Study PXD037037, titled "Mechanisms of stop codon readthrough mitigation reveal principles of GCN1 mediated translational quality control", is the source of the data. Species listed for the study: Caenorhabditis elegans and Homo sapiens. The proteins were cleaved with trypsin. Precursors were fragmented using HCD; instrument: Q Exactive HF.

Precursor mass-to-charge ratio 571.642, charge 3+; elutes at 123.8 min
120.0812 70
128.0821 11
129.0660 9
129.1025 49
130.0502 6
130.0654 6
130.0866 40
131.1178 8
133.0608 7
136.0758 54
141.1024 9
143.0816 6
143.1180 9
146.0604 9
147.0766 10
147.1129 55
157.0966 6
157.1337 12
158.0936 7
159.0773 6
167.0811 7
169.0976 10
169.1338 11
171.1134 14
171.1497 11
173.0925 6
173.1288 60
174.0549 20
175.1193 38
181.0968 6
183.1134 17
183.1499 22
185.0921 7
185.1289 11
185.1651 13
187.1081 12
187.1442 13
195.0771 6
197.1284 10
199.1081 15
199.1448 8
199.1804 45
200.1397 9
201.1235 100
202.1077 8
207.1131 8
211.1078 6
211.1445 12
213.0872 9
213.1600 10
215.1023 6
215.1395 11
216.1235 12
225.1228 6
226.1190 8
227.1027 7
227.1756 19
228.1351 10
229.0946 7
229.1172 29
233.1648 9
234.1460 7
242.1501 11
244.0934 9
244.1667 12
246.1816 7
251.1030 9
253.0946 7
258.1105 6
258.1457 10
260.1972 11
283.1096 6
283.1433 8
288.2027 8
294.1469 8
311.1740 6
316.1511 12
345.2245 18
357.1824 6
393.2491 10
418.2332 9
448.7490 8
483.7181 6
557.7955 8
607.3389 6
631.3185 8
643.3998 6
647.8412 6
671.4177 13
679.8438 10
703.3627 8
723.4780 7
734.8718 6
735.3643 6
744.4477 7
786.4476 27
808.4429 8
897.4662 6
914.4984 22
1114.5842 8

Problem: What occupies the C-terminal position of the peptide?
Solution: The residue is lysine (K).

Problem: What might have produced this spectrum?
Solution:
  ILQPM(ox)HEQLVDFVK - 0.99

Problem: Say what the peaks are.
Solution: F immonium (120.0812), y1-H2O (129.1025), y1-NH3 (130.0866), y1 (147.1129), y3²⁺ (197.1284), a2 (199.1804), b2 (227.1756), y2 (246.1816), y3 (393.2491), y9²⁺ (557.7955), y5 (607.3389), y10²⁺ (631.3185), y11-CH4SO²⁺ (647.8412), y11²⁺ (679.8438), y12-H2O²⁺ (734.8718), y12-NH3²⁺ (735.3643), y9 (1114.5842)

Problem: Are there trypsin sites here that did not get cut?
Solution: Zero.

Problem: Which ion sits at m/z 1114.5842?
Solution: The peak at m/z 1114.5842 comes from y9, that is, the last 9 residues (HEQLVDFVK), charge 1+.